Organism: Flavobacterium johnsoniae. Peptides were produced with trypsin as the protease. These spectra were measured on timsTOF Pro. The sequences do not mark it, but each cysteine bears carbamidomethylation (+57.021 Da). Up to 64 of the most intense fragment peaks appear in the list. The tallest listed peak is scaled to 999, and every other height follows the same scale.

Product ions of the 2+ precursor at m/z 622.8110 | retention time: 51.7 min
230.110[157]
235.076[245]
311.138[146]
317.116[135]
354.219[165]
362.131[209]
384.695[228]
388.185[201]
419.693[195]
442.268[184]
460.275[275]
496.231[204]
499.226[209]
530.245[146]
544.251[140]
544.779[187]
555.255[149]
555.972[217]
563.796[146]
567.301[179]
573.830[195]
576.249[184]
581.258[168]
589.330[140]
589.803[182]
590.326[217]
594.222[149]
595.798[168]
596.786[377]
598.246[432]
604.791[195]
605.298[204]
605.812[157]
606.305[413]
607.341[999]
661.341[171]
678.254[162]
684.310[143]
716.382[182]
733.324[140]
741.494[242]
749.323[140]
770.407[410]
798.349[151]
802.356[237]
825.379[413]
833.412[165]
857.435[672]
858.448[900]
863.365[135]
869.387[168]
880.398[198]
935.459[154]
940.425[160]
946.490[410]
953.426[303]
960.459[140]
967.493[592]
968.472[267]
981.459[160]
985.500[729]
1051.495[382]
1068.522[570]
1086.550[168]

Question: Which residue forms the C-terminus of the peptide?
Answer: The residue is lysine (K).

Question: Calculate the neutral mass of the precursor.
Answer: 1243.607 Da, from (m/z − 1.00728) × 2.

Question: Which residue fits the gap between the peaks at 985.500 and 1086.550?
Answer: Gap 101.050: threonine (T), residue mass 101.048.

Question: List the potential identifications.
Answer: GTTQSYFEALK
Estimated probability: 0.99
Close rivals: -

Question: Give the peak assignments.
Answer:
y4 460.275
y5 607.341
y6 770.407
y7 857.435
y8 985.500
y9 1086.550
b4 388.185
y4-H2O 442.268
y5-H2O 589.330
y5-NH3 590.326
y8-H2O 967.493
y8-NH3 968.472
y9-H2O 1068.522

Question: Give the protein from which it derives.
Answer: Multicopper oxidase with three cupredoxin domains (Includes cell division protein FtsP and spore coat protein CotA) (SAMN05444388_103173, A0A1M5KQG8), residues 187 to 197.